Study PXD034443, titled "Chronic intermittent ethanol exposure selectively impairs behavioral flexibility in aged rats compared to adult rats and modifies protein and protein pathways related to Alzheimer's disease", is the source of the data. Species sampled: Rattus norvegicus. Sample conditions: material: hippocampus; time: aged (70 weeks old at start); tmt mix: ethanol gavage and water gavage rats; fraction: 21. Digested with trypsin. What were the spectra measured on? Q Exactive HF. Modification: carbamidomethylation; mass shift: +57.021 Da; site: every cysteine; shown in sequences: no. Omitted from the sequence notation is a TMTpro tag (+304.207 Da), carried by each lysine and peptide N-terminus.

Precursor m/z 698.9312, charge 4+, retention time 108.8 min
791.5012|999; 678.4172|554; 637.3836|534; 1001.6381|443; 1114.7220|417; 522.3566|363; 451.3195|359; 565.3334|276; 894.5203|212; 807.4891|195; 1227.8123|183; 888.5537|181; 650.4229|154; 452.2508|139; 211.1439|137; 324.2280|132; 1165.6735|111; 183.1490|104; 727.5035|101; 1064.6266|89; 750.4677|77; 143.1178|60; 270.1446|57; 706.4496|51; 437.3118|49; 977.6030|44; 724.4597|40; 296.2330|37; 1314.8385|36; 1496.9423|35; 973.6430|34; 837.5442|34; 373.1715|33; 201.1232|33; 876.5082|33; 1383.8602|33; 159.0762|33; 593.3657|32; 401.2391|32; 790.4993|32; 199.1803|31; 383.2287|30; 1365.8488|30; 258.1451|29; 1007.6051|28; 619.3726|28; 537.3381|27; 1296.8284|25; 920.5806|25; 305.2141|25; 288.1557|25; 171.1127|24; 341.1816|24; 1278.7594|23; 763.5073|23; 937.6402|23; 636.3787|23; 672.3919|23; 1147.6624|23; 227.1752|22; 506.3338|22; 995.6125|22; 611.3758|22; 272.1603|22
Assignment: M[+15.9949]LILPLIISSLITGLSGLDAK (secure, 99%)
PTMs: oxidation on M1 | Molecular formula: C116[13C]14H228N24[15N]4O35S | Intensity explained: 93% | Backbone bonds with an ion: 19 of 20 | Precursor neutral mass: 2791.696 Da | Order not fixed by the main ion series: S10-L11
Peak annotations:
ion	m/z
internal GL-CO	143.1178
internal TG	159.0762
internal GL	171.1127
internal LP-CO	183.1490
internal LI-CO	199.1803
internal IS	201.1232
internal LP	211.1439
internal LI	227.1752
internal GLS	258.1451
internal ISS-H2O	270.1446
internal ITG	272.1603
internal ISS	288.1557
cleaved tag	305.2141
internal ILP	324.2280
internal SGLD	373.1715
internal IISS	401.2391
internal LILP	437.3118
y1	451.3195
b1	452.2508
y2	522.3566
a2	537.3381
b2	565.3334
internal PLIISS	611.3758
y3-H2O	619.3726
y3	637.3836
a3	650.4229
b3	678.4172
b4-CH4SO	727.5035
y4	750.4677
a4	763.5073
b4	791.5012
y5	807.4891
y6-H2O	876.5082
b5	888.5537
y6	894.5203
b6-CH4SO	937.6402
a6	973.6430
b6	1001.6381
y7	1007.6051
y8	1064.6266
b7	1114.7220
y9-H2O	1147.6624
y9	1165.6735
b8	1227.8123
y10	1278.7594
b9-H2O	1296.8284
b9	1314.8385
b10-H2O	1383.8602
b11-H2O	1496.9423